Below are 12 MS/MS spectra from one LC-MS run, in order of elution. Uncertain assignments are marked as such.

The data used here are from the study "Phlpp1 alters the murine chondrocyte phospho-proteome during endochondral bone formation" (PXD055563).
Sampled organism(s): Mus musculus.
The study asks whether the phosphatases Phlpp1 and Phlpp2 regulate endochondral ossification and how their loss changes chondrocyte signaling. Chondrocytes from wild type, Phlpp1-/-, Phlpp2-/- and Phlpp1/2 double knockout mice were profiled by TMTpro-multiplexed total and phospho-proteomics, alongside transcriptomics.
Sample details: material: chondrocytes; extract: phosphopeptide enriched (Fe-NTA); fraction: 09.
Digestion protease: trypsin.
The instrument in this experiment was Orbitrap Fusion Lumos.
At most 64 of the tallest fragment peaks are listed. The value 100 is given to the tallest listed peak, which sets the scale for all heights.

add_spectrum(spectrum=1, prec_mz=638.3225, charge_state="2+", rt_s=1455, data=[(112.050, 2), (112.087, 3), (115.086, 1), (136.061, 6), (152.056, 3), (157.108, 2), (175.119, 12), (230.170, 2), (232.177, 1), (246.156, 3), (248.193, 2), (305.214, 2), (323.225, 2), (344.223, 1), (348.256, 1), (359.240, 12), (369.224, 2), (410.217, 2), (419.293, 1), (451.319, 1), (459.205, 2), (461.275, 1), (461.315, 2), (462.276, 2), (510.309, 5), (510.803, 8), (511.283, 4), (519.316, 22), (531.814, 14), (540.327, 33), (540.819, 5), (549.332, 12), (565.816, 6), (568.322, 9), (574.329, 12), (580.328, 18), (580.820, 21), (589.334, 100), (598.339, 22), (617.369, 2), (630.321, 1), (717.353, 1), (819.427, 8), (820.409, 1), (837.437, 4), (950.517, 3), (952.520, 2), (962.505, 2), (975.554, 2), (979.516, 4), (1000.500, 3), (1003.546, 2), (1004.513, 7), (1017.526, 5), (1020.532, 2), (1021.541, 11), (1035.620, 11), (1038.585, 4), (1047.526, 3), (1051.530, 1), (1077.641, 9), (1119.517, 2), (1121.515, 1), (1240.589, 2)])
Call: (+304.21)-RSS(+79.97)SDIAR 40% / (+304.21)-RSSS(+79.97)DIAR 30% / (+304.21)-RS(+79.97)SSDIAR 15% / (+304.21)-RS(+79.97)SSDLAR 15%
Labelled peaks for the first candidate: {"y1": 175.12, "y2": 246.16, "y3": 359.24, "b1": 461.32, "b5++": 459.21, "y1-H2O": 157.11, "y6-H3PO4": 630.32, "y7-H3PO4": 717.35, "b3-H3PO4": 617.37, "b5-H3PO4": 819.43, "b5-H3PO4++": 410.22, "b7-H3PO4": 1003.55, "precursor-H3PO4++": 589.33, "Imm-R-NH3": 112.09, "whole tag": 305.21}

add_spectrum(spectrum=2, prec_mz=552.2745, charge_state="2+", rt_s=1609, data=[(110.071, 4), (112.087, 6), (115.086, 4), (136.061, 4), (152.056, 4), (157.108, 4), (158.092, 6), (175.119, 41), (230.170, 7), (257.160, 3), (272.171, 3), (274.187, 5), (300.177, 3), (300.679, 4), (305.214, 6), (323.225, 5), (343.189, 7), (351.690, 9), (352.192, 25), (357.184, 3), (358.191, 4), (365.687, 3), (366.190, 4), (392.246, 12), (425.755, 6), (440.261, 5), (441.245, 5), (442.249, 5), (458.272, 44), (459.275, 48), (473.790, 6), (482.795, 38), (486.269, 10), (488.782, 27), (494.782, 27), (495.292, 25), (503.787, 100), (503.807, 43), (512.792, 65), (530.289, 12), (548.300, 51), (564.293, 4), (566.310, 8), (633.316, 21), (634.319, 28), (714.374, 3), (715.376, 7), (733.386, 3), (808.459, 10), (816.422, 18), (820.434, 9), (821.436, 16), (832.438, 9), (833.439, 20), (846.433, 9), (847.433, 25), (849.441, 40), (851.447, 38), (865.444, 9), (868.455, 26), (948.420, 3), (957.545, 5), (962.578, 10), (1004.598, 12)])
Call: (+304.21)-SSS(+79.97)PSVR 85% / (+304.21)-SS(+79.97)SPSVR 10%
These differ only in where the modification sits.
Elemental formula: C36[13C]7H76N11[15N]2O18P
Labelled peaks for the first candidate: {"y1": 175.12, "y2": 274.19, "y4": 458.27, "b1": 392.25, "y1-H2O": 157.11, "y1-NH3": 158.09, "y2-NH3": 257.16, "y4-H2O": 440.26, "y4-NH3": 441.25, "b3-H3PO4": 548.30, "Imm-R-NH3": 112.09, "whole tag": 305.21}

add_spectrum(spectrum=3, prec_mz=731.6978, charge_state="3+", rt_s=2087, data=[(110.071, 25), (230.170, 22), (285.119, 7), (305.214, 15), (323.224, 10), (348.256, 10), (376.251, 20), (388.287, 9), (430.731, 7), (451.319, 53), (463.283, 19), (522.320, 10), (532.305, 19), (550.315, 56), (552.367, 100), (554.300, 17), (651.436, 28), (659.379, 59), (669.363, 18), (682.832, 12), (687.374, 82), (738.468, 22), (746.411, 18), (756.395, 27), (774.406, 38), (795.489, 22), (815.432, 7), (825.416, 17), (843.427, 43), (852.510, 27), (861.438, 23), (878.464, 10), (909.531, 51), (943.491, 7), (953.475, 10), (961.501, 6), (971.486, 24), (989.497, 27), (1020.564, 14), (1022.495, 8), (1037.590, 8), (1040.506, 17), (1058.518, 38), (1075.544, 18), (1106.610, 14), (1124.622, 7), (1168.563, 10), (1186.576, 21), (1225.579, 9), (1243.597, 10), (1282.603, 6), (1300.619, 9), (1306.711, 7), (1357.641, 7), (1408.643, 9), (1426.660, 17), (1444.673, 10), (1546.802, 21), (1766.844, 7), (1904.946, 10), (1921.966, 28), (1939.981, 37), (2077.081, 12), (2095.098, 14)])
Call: (+304.21)-ASSHSSQS(+79.97)QGGGSVTK(+304.21) 99%
Elemental formula: C74[13C]14H148N23[15N]4O35P; Protein match: Prelamin-A/C (Lmna, P48678)
Labelled peaks: {"y1": 451.32, "y2": 552.37, "y3": 651.44, "y4": 738.47, "y5": 795.49, "y6": 852.51, "y7": 909.53, "y8": 1037.59, "b1": 376.25, "b2": 463.28, "b3": 550.32, "b4": 687.37, "b5": 774.41, "b6": 861.44, "b7": 989.50, "y8-NH3": 1020.56, "y9-H3PO4": 1106.61, "b3-H2O": 532.31, "b4-H2O": 669.36, "b5-H2O": 756.40, "b6-H2O": 843.43, "b7-H2O": 971.49, "b8-H3PO4": 1058.52, "b9-H3PO4": 1186.58, "b10-H3PO4": 1243.60, "b11-H3PO4": 1300.62, "b12-H3PO4": 1357.64, "b13-H3PO4": 1444.67, "a1": 348.26, "a3": 522.32, "a4": 659.38, "a5": 746.41, "a7": 961.50, "Imm-H": 110.07, "whole tag": 305.21}

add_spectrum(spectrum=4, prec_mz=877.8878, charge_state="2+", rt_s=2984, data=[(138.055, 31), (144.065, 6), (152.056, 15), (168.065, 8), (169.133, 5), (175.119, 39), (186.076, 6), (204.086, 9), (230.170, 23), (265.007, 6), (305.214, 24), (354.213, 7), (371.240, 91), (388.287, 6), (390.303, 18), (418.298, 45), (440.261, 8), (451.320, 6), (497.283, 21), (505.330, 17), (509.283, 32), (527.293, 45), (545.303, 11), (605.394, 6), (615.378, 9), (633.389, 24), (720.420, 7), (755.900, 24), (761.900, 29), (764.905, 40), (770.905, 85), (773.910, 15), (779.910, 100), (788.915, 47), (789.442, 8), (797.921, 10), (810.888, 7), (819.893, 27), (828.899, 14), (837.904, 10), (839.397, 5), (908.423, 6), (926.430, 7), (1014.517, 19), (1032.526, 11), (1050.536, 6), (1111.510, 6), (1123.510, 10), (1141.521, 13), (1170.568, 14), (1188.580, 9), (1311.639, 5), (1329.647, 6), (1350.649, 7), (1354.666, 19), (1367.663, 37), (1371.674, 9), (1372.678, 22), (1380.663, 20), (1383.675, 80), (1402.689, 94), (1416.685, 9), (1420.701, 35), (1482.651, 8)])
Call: (+304.21)-LSQSS(+79.97)QDSS(+79.97)PVR 90%
Elemental formula: C59[13C]7H114N18[15N]2O31P2; Protein match: Histone acetyltransferase KAT7 (Kat7, Q5SVQ0)
Labelled peaks: {"y1": 175.12, "y3": 371.24, "b1": 418.30, "b2": 505.33, "b3": 633.39, "b4": 720.42, "y3-NH3": 354.21, "y4-H3PO4": 440.26, "y5-H3PO4": 527.29, "b3-H2O": 615.38, "b5-H3PO4": 789.44, "b7-H3PO4": 1032.53, "a1": 390.30, "a3": 605.39, "precursor-H3PO4++": 828.90, "whole tag": 305.21}

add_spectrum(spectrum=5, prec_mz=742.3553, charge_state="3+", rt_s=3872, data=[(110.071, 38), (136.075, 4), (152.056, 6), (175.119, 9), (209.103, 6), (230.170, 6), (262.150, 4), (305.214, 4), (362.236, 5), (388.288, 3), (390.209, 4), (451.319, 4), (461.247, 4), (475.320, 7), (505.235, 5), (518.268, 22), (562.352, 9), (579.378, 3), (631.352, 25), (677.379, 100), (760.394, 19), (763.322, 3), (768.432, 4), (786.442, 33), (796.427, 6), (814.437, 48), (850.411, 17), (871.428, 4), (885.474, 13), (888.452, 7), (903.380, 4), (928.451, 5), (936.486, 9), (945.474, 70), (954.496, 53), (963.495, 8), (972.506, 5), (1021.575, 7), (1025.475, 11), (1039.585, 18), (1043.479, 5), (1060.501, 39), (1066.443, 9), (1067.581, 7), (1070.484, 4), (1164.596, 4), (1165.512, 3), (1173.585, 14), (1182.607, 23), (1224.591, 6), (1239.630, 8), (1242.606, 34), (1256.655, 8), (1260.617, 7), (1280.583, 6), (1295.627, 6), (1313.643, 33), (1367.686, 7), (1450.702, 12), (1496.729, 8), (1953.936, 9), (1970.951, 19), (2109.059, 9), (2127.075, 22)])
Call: (+304.21)-GLSDHAS(+79.97)LDGQELGAQSR 99%
Elemental formula: C82[13C]7H147N26[15N]2O36P
Labelled peaks: {"y1": 175.12, "y2": 262.15, "y3": 390.21, "y4": 461.25, "y5": 518.27, "y6": 631.35, "y7": 760.39, "y8": 888.45, "y9": 945.47, "y10": 1060.50, "y11": 1173.59, "b1": 362.24, "b2": 475.32, "b3": 562.35, "b4": 677.38, "b5": 814.44, "b6": 885.47, "b9": 1280.58, "y8-NH3": 871.43, "y9-NH3": 928.45, "y10-NH3": 1043.48, "y12-H3PO4": 1242.61, "y13-H3PO4": 1313.64, "y14-H3PO4": 1450.70, "b5-H2O": 796.43, "b7-H3PO4": 954.50, "b8-H3PO4": 1067.58, "b9-H3PO4": 1182.61, "b10-H3PO4": 1239.63, "b11-H3PO4": 1367.69, "b12-H3PO4": 1496.73, "a5": 786.44, "HA internal": 209.10, "Imm-H": 110.07, "whole tag": 305.21}

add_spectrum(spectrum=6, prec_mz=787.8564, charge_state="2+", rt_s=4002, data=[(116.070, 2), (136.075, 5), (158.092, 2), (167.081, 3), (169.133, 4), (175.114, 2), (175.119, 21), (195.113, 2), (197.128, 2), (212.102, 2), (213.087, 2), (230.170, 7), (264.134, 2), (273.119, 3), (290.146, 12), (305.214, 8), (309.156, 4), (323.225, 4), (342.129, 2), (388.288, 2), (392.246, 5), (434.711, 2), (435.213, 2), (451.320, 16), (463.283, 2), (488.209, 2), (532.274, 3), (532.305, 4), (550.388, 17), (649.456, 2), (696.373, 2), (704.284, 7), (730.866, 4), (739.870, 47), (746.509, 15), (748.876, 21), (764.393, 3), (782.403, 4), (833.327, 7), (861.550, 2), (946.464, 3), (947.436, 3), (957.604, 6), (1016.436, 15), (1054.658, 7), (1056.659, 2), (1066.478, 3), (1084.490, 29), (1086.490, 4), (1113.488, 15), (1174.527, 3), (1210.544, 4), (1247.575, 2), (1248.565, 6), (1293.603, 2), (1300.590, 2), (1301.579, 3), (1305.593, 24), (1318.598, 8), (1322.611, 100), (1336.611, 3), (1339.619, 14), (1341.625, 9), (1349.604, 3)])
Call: (+304.21)-SAS(+79.97)YSYLEDR 50% / (+304.21)-SASYS(+79.97)YLEDR 20% / (+304.21)-SASYSY(+79.97)LEDR 10% / (+304.21)-SASY(+79.97)SYLEDR 5%
These differ only in where the modification sits.
Protein match: Protein phosphatase 1 regulatory subunit 12A (Ppp1r12a, Q9DBR7)
Labelled peaks for the first candidate: {"y1": 175.12, "y2": 290.15, "y4": 532.27, "b1": 392.25, "b2": 463.28, "y1-NH3": 158.09, "y2-NH3": 273.12, "b3-H3PO4": 532.31, "b5-H3PO4": 782.40, "Imm-Y": 136.08, "whole tag": 305.21}

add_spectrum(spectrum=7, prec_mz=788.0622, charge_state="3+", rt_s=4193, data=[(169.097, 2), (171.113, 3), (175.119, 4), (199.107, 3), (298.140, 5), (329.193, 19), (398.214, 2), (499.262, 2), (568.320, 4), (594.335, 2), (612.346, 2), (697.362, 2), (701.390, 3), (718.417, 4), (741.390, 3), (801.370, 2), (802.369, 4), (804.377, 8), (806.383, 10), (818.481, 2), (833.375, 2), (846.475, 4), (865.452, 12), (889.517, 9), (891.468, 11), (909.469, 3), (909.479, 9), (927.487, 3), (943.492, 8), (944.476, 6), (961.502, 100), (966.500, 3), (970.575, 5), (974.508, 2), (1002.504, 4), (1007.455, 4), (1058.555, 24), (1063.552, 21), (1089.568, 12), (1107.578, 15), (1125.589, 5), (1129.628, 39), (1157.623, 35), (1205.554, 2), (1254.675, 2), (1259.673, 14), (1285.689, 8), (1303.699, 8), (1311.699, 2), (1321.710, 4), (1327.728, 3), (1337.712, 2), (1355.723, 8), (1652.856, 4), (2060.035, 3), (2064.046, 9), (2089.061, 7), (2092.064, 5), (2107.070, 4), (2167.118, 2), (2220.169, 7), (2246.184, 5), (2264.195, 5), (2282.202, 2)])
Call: (+304.21)-RAGEQDPVPTPAELTS(+79.97)PGR 95%
Elemental formula: C91[13C]7H162N27[15N]2O36P; Protein match: Sorbin and SH3 domain-containing protein 1 (Sorbs1, Q62417)
Labelled peaks: {"y1": 175.12, "y3": 329.19, "y9": 1007.46, "y11": 1205.55, "b4": 718.42, "b5": 846.48, "b6": 961.50, "b7": 1058.56, "b8": 1157.62, "b9": 1254.68, "b10": 1355.72, "b13": 1652.86, "y4-H3PO4": 398.21, "y5-H3PO4": 499.26, "y6-H3PO4": 612.35, "y7-H3PO4": 741.39, "y9-H3PO4": 909.48, "y11-H3PO4": 1107.58, "y13-H3PO4": 1303.70, "b4-NH3": 701.39, "b6-H2O": 943.49, "b6-NH3": 944.48, "b10-H2O": 1337.71, "a5": 818.48, "a8": 1129.63, "a10": 1327.73, "PA internal": 169.10, "PT-CO internal": 171.11, "PT internal": 199.11, "PAE internal": 298.14}

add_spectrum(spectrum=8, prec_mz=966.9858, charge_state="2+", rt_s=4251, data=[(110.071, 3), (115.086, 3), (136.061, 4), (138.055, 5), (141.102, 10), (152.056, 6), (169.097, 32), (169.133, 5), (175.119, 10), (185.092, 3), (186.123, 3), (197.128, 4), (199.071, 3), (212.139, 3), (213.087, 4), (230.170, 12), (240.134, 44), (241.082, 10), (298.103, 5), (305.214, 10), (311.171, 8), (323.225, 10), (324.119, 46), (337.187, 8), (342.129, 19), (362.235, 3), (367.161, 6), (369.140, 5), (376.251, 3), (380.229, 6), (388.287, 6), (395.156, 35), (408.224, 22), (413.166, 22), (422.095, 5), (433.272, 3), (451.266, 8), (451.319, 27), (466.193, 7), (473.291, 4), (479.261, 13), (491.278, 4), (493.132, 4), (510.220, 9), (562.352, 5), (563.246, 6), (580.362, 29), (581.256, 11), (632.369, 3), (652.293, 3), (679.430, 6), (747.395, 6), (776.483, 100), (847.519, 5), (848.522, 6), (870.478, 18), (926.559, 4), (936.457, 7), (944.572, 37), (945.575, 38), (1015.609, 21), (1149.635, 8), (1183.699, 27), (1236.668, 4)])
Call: (+42.01)-S(+79.97)ETAPAAPAAPAPVEK(+304.21) 90% / (+42.01)-SET(+79.97)APAAPAAPAPVEK(+304.21) 5%
These differ only in where the modification sits.
Elemental formula: C76[13C]7H135N18[15N]2O30P; Protein match: Histone H1.3 (H1-3, P43277)
Labelled peaks for the first candidate: {"y1": 451.32, "y2": 580.36, "y3": 679.43, "y4": 776.48, "y5": 847.52, "y6": 944.57, "y7": 1015.61, "y9": 1183.70, "y2-H2O": 562.35, "y6-H2O": 926.56, "b2-H3PO4": 241.08, "b3-H3PO4": 342.13, "b3-H2O": 422.10, "b4-H3PO4": 413.17, "b4-H2O": 493.13, "b5-H3PO4": 510.22, "b6-H3PO4": 581.26, "b7-H3PO4": 652.29, "AP-CO internal": 141.10, "AP internal": 169.10, "PV-CO internal": 169.13, "PV internal": 197.13, "APA internal": 240.13, "APAA internal": 311.17, "PAAP internal": 337.19, "PAAPA internal": 408.22, "PAAPAA internal": 479.26, "whole tag": 305.21, "y6 M+1": 945.58}

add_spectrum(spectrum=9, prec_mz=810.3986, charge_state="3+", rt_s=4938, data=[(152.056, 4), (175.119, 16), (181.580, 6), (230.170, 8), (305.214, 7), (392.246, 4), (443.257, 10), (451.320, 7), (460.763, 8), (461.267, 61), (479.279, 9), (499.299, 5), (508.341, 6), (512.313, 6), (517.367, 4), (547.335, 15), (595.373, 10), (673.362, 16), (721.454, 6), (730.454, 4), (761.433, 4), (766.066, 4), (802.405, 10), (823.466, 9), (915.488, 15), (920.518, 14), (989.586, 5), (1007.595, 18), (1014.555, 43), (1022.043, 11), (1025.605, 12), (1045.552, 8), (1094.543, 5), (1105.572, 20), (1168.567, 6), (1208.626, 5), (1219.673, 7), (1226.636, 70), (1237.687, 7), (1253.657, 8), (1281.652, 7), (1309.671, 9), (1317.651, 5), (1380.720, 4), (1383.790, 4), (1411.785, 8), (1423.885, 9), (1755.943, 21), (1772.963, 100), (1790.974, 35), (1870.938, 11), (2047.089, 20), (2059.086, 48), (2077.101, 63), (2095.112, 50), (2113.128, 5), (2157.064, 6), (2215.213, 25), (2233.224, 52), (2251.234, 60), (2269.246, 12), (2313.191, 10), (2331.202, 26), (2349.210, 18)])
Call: (+304.21)-SS(+79.97)PPLRT(+79.97)PDVLESSGPAVR 95%
Elemental formula: C92[13C]7H168N26[15N]2O38P2; Protein match: Ribosomal protein S6 kinase alpha-4 (Rps6ka4, Q9Z2B9)
Labelled peaks: {"y1": 175.12, "y5": 499.30, "y7": 673.36, "y8": 802.41, "y9": 915.49, "y10": 1014.56, "y12": 1226.64, "y17": 1870.94, "b1": 392.25, "y12-H2O": 1208.63, "y13-H3PO4": 1309.67, "y17-H3PO4": 1772.96, "b2-H3PO4": 461.27, "b7-H3PO4": 1105.57, "b9-H3PO4": 1317.65, "whole tag": 305.21}

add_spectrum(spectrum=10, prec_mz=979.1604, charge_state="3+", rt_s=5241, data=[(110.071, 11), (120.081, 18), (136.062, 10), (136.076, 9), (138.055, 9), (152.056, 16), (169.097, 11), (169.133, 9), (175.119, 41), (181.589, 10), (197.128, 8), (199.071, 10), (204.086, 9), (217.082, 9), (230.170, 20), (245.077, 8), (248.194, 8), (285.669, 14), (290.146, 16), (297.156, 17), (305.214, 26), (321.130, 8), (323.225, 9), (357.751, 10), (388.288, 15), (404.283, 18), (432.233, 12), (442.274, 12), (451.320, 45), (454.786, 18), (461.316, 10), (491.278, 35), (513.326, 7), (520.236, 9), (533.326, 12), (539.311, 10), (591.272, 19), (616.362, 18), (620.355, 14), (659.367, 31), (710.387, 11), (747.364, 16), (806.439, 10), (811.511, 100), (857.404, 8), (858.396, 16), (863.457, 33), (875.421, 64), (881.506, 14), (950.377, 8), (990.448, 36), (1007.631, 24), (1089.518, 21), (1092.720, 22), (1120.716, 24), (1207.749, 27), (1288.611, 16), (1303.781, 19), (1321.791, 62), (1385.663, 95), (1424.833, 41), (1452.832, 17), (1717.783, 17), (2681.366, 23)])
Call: (+304.21)-RLPAS(+79.97)PVISNMPAQVDQGVATEDR 99%
Elemental formula: C115[13C]7H205N34[15N]2O43PS; Protein match: SH3 domain-binding protein 1 (Sh3bp1, P55194)
Labelled peaks: {"y1": 175.12, "y2": 290.15, "y4": 520.24, "y5": 591.27, "y7": 747.36, "y8": 875.42, "y9": 990.45, "y10": 1089.52, "y12": 1288.61, "y13": 1385.66, "y16": 1717.78, "b1": 461.32, "b10++": 710.39, "y8-H2O": 857.40, "y8-NH3": 858.40, "b5-H3PO4": 811.51, "b6-H3PO4++": 454.79, "b7-H3PO4": 1007.63, "b8-H3PO4": 1120.72, "b9-H3PO4": 1207.75, "b10-H3PO4": 1321.79, "b11-H3PO4": 1452.83, "PA internal": 169.10, "PV-CO internal": 169.13, "PV internal": 197.13, "ED-CO internal": 217.08, "ED internal": 245.08, "PAQ internal": 297.16, "whole tag": 305.21}

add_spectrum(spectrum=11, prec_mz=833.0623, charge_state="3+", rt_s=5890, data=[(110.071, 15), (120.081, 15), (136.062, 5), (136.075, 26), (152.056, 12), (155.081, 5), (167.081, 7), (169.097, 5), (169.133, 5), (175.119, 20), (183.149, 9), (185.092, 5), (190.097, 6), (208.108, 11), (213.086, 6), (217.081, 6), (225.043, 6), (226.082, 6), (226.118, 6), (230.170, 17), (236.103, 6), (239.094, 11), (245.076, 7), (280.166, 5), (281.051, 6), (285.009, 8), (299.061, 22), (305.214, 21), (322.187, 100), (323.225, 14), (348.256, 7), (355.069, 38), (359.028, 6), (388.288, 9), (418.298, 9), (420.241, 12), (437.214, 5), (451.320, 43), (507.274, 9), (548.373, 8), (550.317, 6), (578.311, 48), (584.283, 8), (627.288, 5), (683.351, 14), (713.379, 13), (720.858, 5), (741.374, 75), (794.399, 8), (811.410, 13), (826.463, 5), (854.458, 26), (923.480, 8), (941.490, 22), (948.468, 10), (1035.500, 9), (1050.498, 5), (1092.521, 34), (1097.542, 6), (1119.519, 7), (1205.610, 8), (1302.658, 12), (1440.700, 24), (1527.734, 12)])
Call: (+304.21)-DSAYISSS(+79.97)PLGSHQVFDFR 85% / (+304.21)-DSAYISS(+79.97)SPLGSHQVFDFR 10%
These differ only in where the modification sits.
Elemental formula: C102[13C]7H163N26[15N]2O37P; Protein match: Protein TANC2 (Tanc2, A2A690)
Labelled peaks for the first candidate: {"y1": 175.12, "y2": 322.19, "y3": 437.21, "y4": 584.28, "y5": 683.35, "y6": 811.41, "y7": 948.47, "y8": 1035.50, "y9": 1092.52, "y10": 1205.61, "y11": 1302.66, "b1": 420.24, "b2": 507.27, "b3": 578.31, "b4": 741.37, "b5": 854.46, "b6": 941.49, "b6-H2O": 923.48, "b8-H3PO4": 1097.54, "a3": 550.32, "a4": 713.38, "a5": 826.46, "Imm-H": 110.07, "Imm-F": 120.08, "Imm-Y": 136.08, "whole tag": 305.21}

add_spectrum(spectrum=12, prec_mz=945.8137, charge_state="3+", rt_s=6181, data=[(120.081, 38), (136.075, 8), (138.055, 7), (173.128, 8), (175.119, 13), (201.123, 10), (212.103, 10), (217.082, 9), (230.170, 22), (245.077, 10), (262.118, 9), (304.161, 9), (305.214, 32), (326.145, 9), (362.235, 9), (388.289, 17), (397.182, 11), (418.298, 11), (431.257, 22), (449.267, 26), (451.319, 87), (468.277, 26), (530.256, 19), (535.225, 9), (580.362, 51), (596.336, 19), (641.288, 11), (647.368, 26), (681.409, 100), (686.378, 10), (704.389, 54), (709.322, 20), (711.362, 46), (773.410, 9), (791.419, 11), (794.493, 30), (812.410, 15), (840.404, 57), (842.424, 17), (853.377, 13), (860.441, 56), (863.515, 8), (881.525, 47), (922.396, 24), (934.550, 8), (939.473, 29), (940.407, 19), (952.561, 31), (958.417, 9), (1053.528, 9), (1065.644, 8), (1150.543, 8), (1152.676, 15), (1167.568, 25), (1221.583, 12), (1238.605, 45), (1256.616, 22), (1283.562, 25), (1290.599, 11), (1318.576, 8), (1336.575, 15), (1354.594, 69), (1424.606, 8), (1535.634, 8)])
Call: (+304.21)-GSPTGSS(+79.97)PNNASELSLASLTEK(+304.21) 95%
Elemental formula: C104[13C]14H198N27[15N]4O46P; Protein match: Cytospin-B (Specc1, Q5SXY1)
Labelled peaks: {"y1": 451.32, "y2": 580.36, "y3": 681.41, "y4": 794.49, "y5": 881.53, "y6": 952.56, "y7": 1065.64, "y8": 1152.68, "b1": 362.24, "b2": 449.27, "b4": 647.37, "b5": 704.39, "b6": 791.42, "b7": 958.42, "b10": 1283.56, "b11": 1354.59, "y5-H2O": 863.52, "y6-H2O": 934.55, "b2-H2O": 431.26, "b5-H2O": 686.38, "b6-H2O": 773.41, "b7-H3PO4": 860.44, "b7-H2O": 940.41, "b11-H3PO4": 1256.62, "b11-H2O": 1336.58, "b12-NH3": 1424.61, "LS-CO internal": 173.13, "LS internal": 201.12, "PN internal": 212.10, "SE internal": 217.08, "PNN internal": 326.15, "PNNA internal": 397.18, "whole tag": 305.21}